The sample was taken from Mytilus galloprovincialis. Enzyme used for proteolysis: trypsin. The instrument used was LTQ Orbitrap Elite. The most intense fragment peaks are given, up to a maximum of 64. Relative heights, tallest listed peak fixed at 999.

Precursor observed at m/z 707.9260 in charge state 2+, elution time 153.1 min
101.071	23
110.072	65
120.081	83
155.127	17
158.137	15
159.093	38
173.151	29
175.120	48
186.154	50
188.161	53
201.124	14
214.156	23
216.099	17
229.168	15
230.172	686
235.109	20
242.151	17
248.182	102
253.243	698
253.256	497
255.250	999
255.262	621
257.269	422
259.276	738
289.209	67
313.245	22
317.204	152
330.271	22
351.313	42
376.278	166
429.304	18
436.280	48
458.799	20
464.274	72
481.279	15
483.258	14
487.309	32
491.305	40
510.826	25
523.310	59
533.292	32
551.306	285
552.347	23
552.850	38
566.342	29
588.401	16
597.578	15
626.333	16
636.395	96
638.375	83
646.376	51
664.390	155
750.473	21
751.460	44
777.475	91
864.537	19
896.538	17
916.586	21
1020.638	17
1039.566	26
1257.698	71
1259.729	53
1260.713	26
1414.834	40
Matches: {"[TMT6plex]-SFSLIFDK[TMT6plex]": "99%"}
Monoisotopic mass: 1413.8273 Da | Precursor mass error: +7.1 ppm | Explained intensity: 31% | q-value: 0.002 | From protein: Carnitine O-palmitoyltransferase 2 (MGAL_10B052332, A0A8B6EIF1) | Position in protein: 367-374
Identified fragments:
101.071	23 unknown
110.072	65 unknown
120.081	83 imm. F
155.127	17 unknown
158.137	15 unknown
159.093	38 unknown
173.151	29 unknown
175.120	48 unknown
186.154	50 unknown
188.161	53 unknown
201.124	14 unknown
214.156	23 unknown
216.099	17 unknown
229.168	15 unknown
230.172	686 cleaved tag
235.109	20 unknown
242.151	17 unknown
248.182	102 unknown
253.243	698 unknown
253.256	497 unknown
255.250	999 unknown
255.262	621 unknown
257.269	422 unknown
259.276	738 unknown
289.209	67 a1
313.245	22 unknown
317.204	152 b1
330.271	22 unknown
351.313	42 unknown
376.278	166 y1
429.304	18 unknown
436.280	48 a2
458.799	20 unknown
464.274	72 b2
481.279	15 unknown
483.258	14 unknown
487.309	32 unknown
491.305	40 y2
510.826	25 unknown
523.310	59 a3
533.292	32 b3-H2O
551.306	285 b3
552.347	23 unknown
552.850	38 unknown
566.342	29 unknown
588.401	16 unknown
597.578	15 unknown
626.333	16 unknown
636.395	96 a4
638.375	83 y3
646.376	51 b4-H2O
664.390	155 b4
750.473	21 unknown
751.460	44 y4
777.475	91 b5
864.537	19 y5
896.538	17 unknown
916.586	21 unknown
1020.638	17 unknown
1039.566	26 b7
1257.698	71 unknown
1259.729	53 unknown
1260.713	26 unknown
1414.834	40 prec